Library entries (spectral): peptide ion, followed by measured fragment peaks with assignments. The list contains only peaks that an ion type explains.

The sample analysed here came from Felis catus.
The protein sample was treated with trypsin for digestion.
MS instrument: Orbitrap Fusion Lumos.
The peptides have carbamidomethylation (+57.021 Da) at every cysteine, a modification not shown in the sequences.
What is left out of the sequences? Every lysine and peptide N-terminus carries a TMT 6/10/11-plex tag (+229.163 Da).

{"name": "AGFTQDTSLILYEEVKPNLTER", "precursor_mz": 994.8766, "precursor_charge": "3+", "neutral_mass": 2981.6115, "x": [136.075, 175.118, 230.170, 505.296, 606.344, 729.386, 734.404, 803.938, 849.429, 860.472, 1019.500, 1037.510, 1067.596, 1127.617, 1150.589, 1263.679, 1376.754, 1443.798, 1606.857, 1719.945], "rel_int": [233, 460, 1000, 427, 329, 933, 220, 215, 583, 395, 424, 477, 305, 374, 671, 450, 314, 404, 377, 278], "ion": ["immonium Y", "y1+", "whole tag", "b3+", "b4+", "y6+", "b5+", "y11++", "b6+", "y12++", "b8-H2O+", "b8+", "y16++", "b16++", "b9+", "b10+", "b11+", "y10+", "y11+", "y12+"]}
Estimated probability: 0.99

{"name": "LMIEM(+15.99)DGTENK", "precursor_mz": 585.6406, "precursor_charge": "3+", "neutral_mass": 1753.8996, "x": [102.055, 230.170, 263.069, 315.260, 343.254, 376.275, 380.212, 446.298, 473.290, 474.294, 490.318, 559.383, 587.378, 601.347, 602.332, 619.360, 716.420, 720.405, 759.415, 777.429, 799.454, 863.458, 874.443, 892.451, 914.482, 971.505, 978.487, 1118.541], "rel_int": [176, 804, 95, 97, 230, 750, 78, 90, 129, 803, 1000, 94, 927, 136, 100, 577, 882, 192, 120, 113, 92, 205, 96, 105, 183, 82, 90, 97], "ion": ["immonium E", "whole tag", "internal-M(+15.99)D", "a1+", "b1+", "y1+", "y5-H2O++", "a2+", "y2-NH3+", "b2+", "y2+", "a3+", "b3+", "y3-H2O+", "y3-NH3+", "y3+", "b4+", "y4+", "y5-H2O+", "y5+", "b5-CH4SO+", "b5+", "y6-H2O+", "y6+", "b6-CH4SO+", "b7-CH4SO+", "b6+", "b8-H2O+"]}
Estimated probability: 0.99

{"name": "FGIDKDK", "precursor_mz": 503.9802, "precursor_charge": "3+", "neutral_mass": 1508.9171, "x": [120.080, 230.170, 349.242, 376.275, 377.237, 424.783, 434.259, 482.296, 491.301, 497.975, 538.837, 547.343, 567.348, 567.830, 662.369], "rel_int": [119, 1000, 130, 785, 231, 741, 122, 99, 106, 78, 97, 79, 572, 467, 482], "ion": ["immonium F", "whole tag", "a1+", "y1+", "b1+", "y3++", "b2+", "y4++", "y2+", "precursor-H2O+++", "y5++", "b3+", "y6++", "b6++", "b4+"]}
Estimated probability: 0.99

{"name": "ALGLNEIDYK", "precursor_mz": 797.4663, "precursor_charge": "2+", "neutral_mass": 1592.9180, "x": [136.075, 230.170, 273.212, 301.207, 376.275, 386.295, 414.292, 471.312, 539.339, 556.400, 584.397, 654.363, 698.438, 767.450, 788.961, 827.482, 896.486, 940.562, 1010.536, 1055.590, 1180.633, 1181.640, 1276.704], "rel_int": [138, 1000, 211, 410, 329, 84, 218, 217, 540, 78, 135, 155, 119, 75, 100, 184, 51, 60, 78, 195, 110, 148, 50], "ion": ["immonium Y", "whole tag", "a1+", "b1+", "y1+", "a2+", "b2+", "b3+", "y2+", "a4+", "b4+", "y3+", "b5+", "y4+", "precursor-NH3++", "b6+", "y5+", "b7+", "y6+", "b8+", "y8+", "y8+ isotope", "y9-NH3+"]}
Estimated probability: 0.99

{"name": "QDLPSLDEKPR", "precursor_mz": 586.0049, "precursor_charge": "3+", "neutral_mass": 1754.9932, "x": [102.055, 175.118, 230.169, 255.145, 272.170, 358.228, 379.738, 437.252, 473.253, 629.429, 642.378, 699.891, 742.917, 770.423, 998.526, 1170.664], "rel_int": [70, 219, 1000, 101, 109, 114, 566, 119, 466, 89, 348, 94, 162, 100, 273, 254], "ion": ["immonium E", "y1+", "whole tag", "y2-NH3+", "y2+", "b1+", "y4++", "y5++", "b2+", "y3+", "y9++", "y10++", "b9++", "b5+", "b7+", "y8+"]}
Estimated probability: 0.99

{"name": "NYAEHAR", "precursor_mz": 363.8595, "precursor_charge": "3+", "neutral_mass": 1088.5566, "x": [102.054, 110.071, 112.087, 136.075, 158.092, 175.118, 181.107, 192.110, 209.102, 229.129, 230.169, 246.155, 247.626, 249.097, 267.108, 316.217, 320.134, 338.144, 344.212, 366.187, 383.214, 479.280, 494.246, 495.228, 507.275, 512.256, 550.317, 578.311, 583.293, 707.354], "rel_int": [83, 438, 25, 488, 38, 357, 29, 214, 92, 65, 219, 318, 47, 144, 102, 116, 69, 27, 1000, 56, 348, 325, 127, 35, 645, 179, 77, 179, 83, 72], "ion": ["immonium E", "immonium H", "immonium R-NH3", "immonium Y", "y1-NH3+", "y1+", "internal-HA-CO", "y3++", "internal-HA", "y2-NH3+", "whole tag", "y2+", "y4-H2O++", "internal-EH-H2O", "internal-EH", "a1+", "internal-AEH-H2O", "internal-AEH", "b1+", "y3-NH3+", "y3+", "a2+", "y4-H2O+", "y4-NH3+", "b2+", "y4+", "a3+", "b3+", "y5+", "b4+"]}
Estimated probability: 0.99